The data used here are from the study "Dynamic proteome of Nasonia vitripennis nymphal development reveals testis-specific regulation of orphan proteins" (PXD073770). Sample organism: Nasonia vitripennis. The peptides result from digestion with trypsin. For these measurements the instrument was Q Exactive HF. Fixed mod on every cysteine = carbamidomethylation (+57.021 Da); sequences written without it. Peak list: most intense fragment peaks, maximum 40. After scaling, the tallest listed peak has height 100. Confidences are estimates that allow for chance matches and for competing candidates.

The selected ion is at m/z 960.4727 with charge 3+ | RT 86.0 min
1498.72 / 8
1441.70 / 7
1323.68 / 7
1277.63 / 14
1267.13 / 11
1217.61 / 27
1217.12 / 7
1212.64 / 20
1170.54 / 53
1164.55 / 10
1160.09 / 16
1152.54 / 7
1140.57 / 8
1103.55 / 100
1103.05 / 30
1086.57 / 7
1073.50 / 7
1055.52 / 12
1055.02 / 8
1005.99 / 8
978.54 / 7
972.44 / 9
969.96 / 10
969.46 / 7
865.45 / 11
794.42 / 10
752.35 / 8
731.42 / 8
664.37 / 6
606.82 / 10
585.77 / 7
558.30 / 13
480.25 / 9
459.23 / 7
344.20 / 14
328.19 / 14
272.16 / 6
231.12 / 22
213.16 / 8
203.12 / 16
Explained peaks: 794.42: y(7)+; 865.45: y(8)+ +A; 978.54: y(9)+ +L; 272.16: b(3)+ +SAI
ID: SAILTDEIYCPSETSVLLASYAVQAR and a sodium ion in place of a proton (+21.982 Da), position not fixed by the fragments (confidence 0.40)
Precursor neutral mass: 2878.396 Da